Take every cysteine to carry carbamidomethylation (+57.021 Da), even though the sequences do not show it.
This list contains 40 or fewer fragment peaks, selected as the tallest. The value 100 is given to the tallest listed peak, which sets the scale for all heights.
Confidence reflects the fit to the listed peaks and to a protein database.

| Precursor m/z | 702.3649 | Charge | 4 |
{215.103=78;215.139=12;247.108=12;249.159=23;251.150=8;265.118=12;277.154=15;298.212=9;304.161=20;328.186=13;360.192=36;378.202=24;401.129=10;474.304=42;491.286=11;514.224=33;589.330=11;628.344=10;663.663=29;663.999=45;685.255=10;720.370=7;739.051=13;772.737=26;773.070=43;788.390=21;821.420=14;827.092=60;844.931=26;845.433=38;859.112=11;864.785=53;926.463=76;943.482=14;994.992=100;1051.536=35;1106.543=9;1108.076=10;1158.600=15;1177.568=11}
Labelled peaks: 474.304 y4 | 589.330 y5 | 720.370 y6 | 1177.568 y10 | 788.390 y13²⁺ | 844.931 y14²⁺ | 926.463 y15²⁺ | 994.992 y16²⁺ | 663.663 y16³⁺ | 1051.536 y17²⁺ | 1108.076 y18²⁺ | 739.051 y18³⁺ | 1158.600 y19²⁺ | 772.737 y19³⁺ | 827.092 y20³⁺ | 864.785 y21³⁺ | 215.103 b2 | 328.186 b3 | 215.139 internal TL | 247.108 internal YT-H2O | 249.159 internal IY-CO | 251.150 internal IH | 265.118 internal YT | 277.154 internal IY | 360.192 internal IYT-H2O | 378.202 internal IYT | 491.286 internal IYTL | 663.999 y16³⁺ 13C | 773.070 y19³⁺ 13C | 845.433 y14²⁺ 13C
Interpretation: DVIYTLIHYINQRPSCIMDVSLR
Chance of being right: 99%
Modified residues: only the fixed ones
Monoisotopic mass: 2805.4306 Da
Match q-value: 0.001
From protein: Serine-protein kinase ATM (ATM, Q13315)
Location: 1467-1489
Precursor neutral mass: 2805.430 Da
Order taken from the database: D1-V2, N11-R13, P14-I17, V20-R23

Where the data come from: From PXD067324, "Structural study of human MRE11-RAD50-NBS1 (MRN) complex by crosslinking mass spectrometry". organism=Homo sapiens. Sample conditions: material: purified recombinant MRN complex with ATM and DNA; strain: Expi293F (expression host); treatment: BS3 crosslinking with 80 bp dsDNA, ATP and ATM; extract: in-gel trypsin digest. The enzyme used for digestion was trypsin. MS/MS acquired on Orbitrap Exploris 480. Charge deconvolution was applied to those fragments whose charge was readable.